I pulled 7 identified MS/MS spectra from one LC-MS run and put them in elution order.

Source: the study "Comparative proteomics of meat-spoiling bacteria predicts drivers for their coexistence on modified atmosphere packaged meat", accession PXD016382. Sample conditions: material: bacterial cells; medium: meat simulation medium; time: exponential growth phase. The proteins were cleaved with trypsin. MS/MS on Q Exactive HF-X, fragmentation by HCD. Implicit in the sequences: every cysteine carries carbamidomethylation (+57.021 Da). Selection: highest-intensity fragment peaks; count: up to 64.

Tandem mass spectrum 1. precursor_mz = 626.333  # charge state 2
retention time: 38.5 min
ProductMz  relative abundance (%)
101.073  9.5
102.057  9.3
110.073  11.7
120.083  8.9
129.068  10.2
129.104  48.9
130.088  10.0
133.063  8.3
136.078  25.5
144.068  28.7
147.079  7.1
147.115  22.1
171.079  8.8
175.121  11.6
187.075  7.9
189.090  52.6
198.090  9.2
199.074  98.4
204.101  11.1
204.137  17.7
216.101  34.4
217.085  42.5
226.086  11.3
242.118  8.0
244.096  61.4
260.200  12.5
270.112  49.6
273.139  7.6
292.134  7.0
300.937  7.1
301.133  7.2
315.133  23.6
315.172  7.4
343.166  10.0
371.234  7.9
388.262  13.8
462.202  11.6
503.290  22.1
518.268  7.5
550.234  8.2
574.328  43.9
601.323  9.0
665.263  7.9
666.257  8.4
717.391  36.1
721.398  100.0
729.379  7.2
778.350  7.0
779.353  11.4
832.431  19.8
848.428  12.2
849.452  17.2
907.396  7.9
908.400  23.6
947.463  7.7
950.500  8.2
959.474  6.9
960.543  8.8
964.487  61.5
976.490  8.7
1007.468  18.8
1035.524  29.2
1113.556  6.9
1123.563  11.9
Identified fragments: 147.115 is y1 +K; 204.137 is y2 +G; 717.391 is y7; 848.428 is y8 +M; 976.490 is y9 +Q; 1123.563 is y10 +F; 129.104 is y1-H2O; 130.088 is y1-NH3; 315.172 is y3-H2O; 101.073 is imm. Q; 102.057 is imm. E; 120.083 is imm. F
Ranked matches: {"KFQMPSSIEGK": "fairly confident"}
PTMs: none; Bond coverage: 6 of 10; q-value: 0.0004; Measured neutral mass: 1250.651 Da; Residues whose order the peaks leave open: P5-E9
Likely also present: NEVEIDMEDR (2+), giving 175.121 is y1; 244.096 is b2; 343.166 is b3; 550.234 is y4; 665.263 is y5; 778.350 is y6; 907.396 is y7

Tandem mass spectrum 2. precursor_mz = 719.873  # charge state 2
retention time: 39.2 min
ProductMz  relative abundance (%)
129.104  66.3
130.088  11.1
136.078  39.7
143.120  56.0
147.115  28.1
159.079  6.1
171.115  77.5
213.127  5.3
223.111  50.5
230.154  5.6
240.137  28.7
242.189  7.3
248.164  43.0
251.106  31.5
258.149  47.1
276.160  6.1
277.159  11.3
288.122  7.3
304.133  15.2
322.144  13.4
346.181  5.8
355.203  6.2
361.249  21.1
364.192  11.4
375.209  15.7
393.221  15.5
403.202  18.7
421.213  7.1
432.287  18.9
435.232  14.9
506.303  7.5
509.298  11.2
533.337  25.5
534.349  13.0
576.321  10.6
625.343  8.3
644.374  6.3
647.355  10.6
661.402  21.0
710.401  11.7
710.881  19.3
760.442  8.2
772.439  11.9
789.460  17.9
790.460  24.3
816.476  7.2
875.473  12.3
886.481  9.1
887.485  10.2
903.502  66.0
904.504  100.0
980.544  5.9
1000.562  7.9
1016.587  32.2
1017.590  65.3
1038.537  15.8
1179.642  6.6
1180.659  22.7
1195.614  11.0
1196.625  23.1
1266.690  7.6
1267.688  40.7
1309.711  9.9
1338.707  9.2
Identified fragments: 147.115 is y1 +K; 576.321 is y5; 647.355 is y6 +A; 760.442 is y7 +L; 875.473 is y8 +D; 1038.537 is y9 +Y; 1309.711 is y12 +TGL; 288.122 is b3 +ETG; 129.104 is y1-H2O; 130.088 is y1-NH3; 136.078 is imm. Y
Ranked matches: {"ETGLYDLASEGRK": "fairly confident"}
PTMs: none; Bond coverage: 8 of 12; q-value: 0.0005; Measured neutral mass: 1437.731 Da; Residues whose order the peaks leave open: T2-G3, S9-R12

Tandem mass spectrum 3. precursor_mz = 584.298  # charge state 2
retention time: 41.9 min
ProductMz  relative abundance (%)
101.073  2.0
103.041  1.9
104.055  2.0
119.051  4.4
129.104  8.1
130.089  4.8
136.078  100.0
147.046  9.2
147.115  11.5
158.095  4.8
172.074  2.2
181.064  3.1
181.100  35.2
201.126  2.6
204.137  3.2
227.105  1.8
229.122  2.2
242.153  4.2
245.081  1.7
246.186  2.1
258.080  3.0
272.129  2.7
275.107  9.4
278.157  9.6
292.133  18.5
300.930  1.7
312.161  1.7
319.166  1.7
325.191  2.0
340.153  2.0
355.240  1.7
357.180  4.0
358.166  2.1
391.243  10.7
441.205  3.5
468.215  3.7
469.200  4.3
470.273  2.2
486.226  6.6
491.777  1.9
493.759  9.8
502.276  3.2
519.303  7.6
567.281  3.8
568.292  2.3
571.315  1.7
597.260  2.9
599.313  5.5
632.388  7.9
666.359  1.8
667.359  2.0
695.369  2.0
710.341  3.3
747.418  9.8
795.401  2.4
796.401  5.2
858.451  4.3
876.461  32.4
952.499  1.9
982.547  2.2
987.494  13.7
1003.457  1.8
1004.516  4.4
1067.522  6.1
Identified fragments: 147.115 is y1 +K; 278.157 is y2 +M; 391.243 is y3 +L; 519.303 is y4 +Q; 632.388 is y5 +I; 747.418 is y6 +D; 876.461 is y7 +E; 1004.516 is y8 +Q; 292.133 is b2 +YQ; 129.104 is y1-H2O; 130.089 is y1-NH3; 502.276 is y4-NH3; 858.451 is y7-H2O; 987.494 is y8-NH3; 493.759 is y8-H2O 2+; 275.107 is b2-NH3; 201.126 is internal DI-CO; 229.122 is internal DI; 242.153 is internal IQ; 245.081 is internal ED; 340.153 is internal EDI-H2O; 355.240 is internal IQL; 357.180 is internal DIQ; 358.166 is internal EDI; 486.226 is internal QEDI; 101.073 is imm. Q; 104.055 is imm. M; 136.078 is imm. Y
Ranked matches: {"YQEDIQLMK": "confident"}
PTMs: none; Bond coverage: 8 of 8; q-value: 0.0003; Measured neutral mass: 1166.581 Da; Residues whose order the peaks leave open: none

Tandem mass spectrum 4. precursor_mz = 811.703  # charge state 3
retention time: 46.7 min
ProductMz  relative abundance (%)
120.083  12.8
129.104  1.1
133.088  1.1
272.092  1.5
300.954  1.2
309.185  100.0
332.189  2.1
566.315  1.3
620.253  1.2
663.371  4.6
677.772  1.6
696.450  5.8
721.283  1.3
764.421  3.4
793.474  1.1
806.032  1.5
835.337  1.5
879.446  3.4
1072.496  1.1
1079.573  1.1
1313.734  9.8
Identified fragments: 566.315 is y4; 663.371 is y5 +P; 332.189 is y5 2+; 764.421 is y6 +T; 879.446 is y7 +D; 1079.573 is y9 +SL; 1072.496 is y19 2+; 620.253 is b12 2+; 677.772 is b13 2+ +D; 721.283 is b14 2+ +S; 835.337 is b16 2+ +LD; 272.092 is b3-H2O; 806.032 is parent-NH3 3+; 120.083 is imm. F
Ranked matches: {"DSSPEKGHGNDDDSLDTPPFFR": "fairly confident"}
PTMs: none; Bond coverage: 8 of 21; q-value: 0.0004; Measured neutral mass: 2432.087 Da; Residues whose order the peaks leave open: D1-S3, P4-D12, P19-R22

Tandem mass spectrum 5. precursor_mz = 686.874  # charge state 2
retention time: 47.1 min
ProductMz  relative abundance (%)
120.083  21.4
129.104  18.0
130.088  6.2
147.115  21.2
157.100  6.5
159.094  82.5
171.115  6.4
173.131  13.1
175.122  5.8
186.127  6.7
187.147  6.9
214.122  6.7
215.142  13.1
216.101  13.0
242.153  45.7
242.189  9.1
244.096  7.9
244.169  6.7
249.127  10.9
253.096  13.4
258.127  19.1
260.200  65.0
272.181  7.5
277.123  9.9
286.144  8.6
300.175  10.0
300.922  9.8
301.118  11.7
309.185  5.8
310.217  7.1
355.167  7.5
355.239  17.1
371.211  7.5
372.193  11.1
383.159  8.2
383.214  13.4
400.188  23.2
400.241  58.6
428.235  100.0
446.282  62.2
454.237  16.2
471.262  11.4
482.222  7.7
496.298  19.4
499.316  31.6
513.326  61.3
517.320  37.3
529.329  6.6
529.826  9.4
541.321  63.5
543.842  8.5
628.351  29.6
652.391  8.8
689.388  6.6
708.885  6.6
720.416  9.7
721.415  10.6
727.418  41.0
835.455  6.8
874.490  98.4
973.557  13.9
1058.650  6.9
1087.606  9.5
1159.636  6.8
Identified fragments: 175.122 is y1 +R; 628.351 is y5; 727.418 is y6 +V; 874.490 is y7 +F; 973.557 is y8 +V; 1087.606 is y9 +N; 157.100 is b2 +VG; 286.144 is b3 +E; 400.188 is b4 +N; 383.159 is b4-NH3; 129.104 is a2; 372.193 is a4; 301.118 is internal GEN; 454.237 is internal EPNI; 120.083 is imm. F
Ranked matches: {"VGENVFVEPNIR": "confident"}
PTMs: none; Bond coverage: 7 of 11; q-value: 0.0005; Measured neutral mass: 1371.733 Da; Residues whose order the peaks leave open: V1-G2, E8-I11

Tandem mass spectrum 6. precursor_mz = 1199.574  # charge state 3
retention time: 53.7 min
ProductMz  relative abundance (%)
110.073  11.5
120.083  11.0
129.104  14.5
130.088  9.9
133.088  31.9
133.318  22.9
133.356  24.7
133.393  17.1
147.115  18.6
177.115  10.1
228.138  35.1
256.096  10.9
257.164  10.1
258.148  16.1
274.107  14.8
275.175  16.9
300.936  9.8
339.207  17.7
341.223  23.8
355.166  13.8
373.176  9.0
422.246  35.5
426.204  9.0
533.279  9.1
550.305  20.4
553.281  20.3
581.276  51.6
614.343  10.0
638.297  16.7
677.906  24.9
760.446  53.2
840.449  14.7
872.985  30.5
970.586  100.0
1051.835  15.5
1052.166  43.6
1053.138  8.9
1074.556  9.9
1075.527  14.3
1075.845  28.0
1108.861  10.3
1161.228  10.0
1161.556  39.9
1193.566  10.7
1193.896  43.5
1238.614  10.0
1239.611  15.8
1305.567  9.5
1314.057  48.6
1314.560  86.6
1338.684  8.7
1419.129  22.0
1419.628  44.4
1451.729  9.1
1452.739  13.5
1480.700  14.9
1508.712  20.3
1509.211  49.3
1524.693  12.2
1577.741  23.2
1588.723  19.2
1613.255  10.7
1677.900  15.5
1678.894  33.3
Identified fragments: 147.115 is y1 +K; 275.175 is y2 +Q; 422.246 is y3 +F; 550.305 is y4 +Q; 760.446 is y6 +PI; 970.586 is y8 +PL; 677.906 is y11 2+ +RID; 872.985 is y15 2+; 1074.556 is y20 2+; 1508.712 is y28 2+; 1161.228 is y33 3+; 274.107 is b3 +DGT; 373.176 is b4 +V; 581.276 is b6 +AH; 638.297 is b7 +G; 1314.057 is b26 2+; 1419.129 is b28 2+ +PL; 129.104 is y1-H2O; 130.088 is y1-NH3; 257.164 is y2-H2O; 258.148 is y2-NH3; 533.279 is y4-NH3; 1238.614 is y23-H2O 2+; 256.096 is b3-H2O; 355.166 is b4-H2O; 426.204 is b5-H2O; 553.281 is a6; 1193.566 is parent-H2O 3+; 1193.896 is parent-NH3 3+; 339.207 is internal PIQ; 110.073 is imm. H; 120.083 is imm. F; 1161.556 is y33 3+ iso1; 1314.560 is b26 2+ iso1; 1419.628 is b28 2+ iso1; 1509.211 is y28 2+ iso1
Ranked matches: {"DGTVAHGGCTFCSVSGSGDFAGDRIDPLPIQFQK": "fairly confident"}
PTMs: only the fixed ones; Bond coverage: 14 of 33; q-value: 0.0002; Measured neutral mass: 3595.700 Da; Residues whose order the peaks leave open: G2-T3, A5-H6, G8-V14, S15-D19, F20-D23, R24-D26, P27-L28, P29-I30

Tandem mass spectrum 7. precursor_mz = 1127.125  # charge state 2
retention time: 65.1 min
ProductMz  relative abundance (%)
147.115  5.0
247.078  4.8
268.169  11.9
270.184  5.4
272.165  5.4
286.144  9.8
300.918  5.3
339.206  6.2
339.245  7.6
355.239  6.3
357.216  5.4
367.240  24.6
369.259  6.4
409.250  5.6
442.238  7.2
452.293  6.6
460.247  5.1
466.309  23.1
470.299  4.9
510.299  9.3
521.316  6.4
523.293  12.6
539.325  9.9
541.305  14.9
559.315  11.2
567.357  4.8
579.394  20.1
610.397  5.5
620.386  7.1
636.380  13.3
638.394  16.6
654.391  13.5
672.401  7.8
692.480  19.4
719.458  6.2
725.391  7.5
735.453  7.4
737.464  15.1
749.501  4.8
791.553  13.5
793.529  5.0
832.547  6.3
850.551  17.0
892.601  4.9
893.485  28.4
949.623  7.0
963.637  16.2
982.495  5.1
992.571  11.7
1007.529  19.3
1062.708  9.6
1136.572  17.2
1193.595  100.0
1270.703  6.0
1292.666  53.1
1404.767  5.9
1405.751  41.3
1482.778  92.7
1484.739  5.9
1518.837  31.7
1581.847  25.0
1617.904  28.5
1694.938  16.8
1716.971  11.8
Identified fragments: 1270.703 is y11; 1482.778 is y13 +PD; 1581.847 is y14 +V; 1694.938 is y15 +I; 460.247 is b5; 559.315 is b6 +V; 672.401 is b7 +I; 286.144 is b3-H2O; 442.238 is b5-H2O; 541.305 is b6-H2O; 654.391 is b7-H2O; 270.184 is internal GVI; 272.165 is internal SLA; 357.216 is internal TVGV
Ranked matches: {"TTTVGVIVPDVTNLYFSSLAR": "fairly confident"}
PTMs: none; Bond coverage: 5 of 20; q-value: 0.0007; Measured neutral mass: 2252.235 Da; Residues whose order the peaks leave open: T1-G5, P9-D10, V11-R21